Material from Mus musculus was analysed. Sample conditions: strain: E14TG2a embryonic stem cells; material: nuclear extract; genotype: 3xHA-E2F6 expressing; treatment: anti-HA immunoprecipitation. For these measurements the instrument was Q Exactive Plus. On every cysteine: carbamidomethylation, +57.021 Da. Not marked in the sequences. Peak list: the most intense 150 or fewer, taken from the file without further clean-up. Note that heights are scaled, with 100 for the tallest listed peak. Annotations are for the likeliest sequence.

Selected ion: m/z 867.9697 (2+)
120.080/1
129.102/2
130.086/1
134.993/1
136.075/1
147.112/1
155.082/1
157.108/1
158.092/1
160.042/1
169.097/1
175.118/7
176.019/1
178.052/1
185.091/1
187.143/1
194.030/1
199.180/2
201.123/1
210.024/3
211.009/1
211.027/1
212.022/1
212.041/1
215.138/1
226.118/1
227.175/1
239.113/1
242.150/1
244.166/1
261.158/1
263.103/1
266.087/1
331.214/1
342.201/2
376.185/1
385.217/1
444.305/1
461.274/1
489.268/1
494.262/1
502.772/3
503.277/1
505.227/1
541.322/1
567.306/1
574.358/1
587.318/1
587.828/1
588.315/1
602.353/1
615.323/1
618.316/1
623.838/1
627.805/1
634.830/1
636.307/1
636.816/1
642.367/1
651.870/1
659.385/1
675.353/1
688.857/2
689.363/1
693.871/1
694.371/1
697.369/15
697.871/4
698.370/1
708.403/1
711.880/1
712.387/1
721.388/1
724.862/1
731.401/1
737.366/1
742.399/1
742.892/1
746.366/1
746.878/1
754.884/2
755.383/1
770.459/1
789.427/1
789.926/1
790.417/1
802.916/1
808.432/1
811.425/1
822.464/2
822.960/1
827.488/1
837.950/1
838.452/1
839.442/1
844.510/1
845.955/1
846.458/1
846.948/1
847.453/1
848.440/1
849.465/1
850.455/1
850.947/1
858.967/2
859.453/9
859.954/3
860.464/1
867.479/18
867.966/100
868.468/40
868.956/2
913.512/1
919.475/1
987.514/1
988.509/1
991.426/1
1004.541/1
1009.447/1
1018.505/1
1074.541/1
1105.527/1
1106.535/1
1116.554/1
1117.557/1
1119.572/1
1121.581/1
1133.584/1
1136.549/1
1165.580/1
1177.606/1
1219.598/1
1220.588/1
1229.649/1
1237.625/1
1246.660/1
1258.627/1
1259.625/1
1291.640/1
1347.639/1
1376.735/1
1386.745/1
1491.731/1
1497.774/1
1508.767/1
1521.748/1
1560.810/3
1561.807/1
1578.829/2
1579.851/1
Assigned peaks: 175.118: y(1) | 331.214: y(2) | 444.305: y(3) | 659.385: y(5) | 844.510: y(7) | 1004.541: y(8) | 502.772: y(8)++ | 1133.584: y(9) | 1246.660: y(10) | 623.838: y(10)++ | 697.369: y(11)++ | 1508.767: y(12) | 754.884: y(12)++ | 811.425: y(13)++ | 227.175: b(2) | 342.201: b(3) | 489.268: b(4) | 602.353: b(5) | 731.401: b(6) | 1177.606: b(10) | 1291.640: b(11) | 1560.810: b(13) | 157.108: y(1)-H2O | 158.092: y(1)-NH3 | 541.322: y(4)-NH3 | 642.367: y(5)-NH3 | 770.459: y(6)-NH3 | 827.488: y(7)-NH3 | 987.514: y(8)-NH3 | 494.262: y(8)-NH3++ | 1116.554: y(9)-NH3 | 1229.649: y(10)-NH3 | 615.323: y(10)-NH3++ | 688.857: y(11)-NH3++ | 1491.731: y(12)-NH3 | 746.366: y(12)-NH3++ | 802.916: y(13)-NH3++ | 199.180: a(2) | 461.274: a(4) | 574.358: a(5) | 858.967: prec-H2O++ | 859.453: prec-NH3++ | 867.966: prec++ | 261.158: internal FL | 263.103: internal DF | 376.185: internal IDF | 505.227: internal DFLE | 120.080: imm F | 503.277: y(8)++ M+1 | 689.363: y(11)-NH3++ M+1 | 697.871: y(11)++ M+1 | 698.370: y(11)++ M+2 | 746.878: y(12)-NH3++ M+1 | 755.383: y(12)++ M+1 | 859.954: prec-NH3++ M+1 | 860.464: prec-NH3++ M+2 | 868.468: prec++ M+1 | 868.956: prec++ M+2 | 988.509: y(8)-NH3 M+1 | 1117.557: y(9)-NH3 M+1 | 1561.807: b(13) M+1
Top candidate: LIDFLECGKTNLRR 0.99
Mods: only the fixed ones
Elemental formula: C75H127N23O22S
Calculated mass: 1733.9247 Da
Precursor error: +0.1 ppm
Share of listed intensity explained: 78%
Backbone bonds with an ion: 12 of 13
Residues whose order the peaks leave open: G8-K9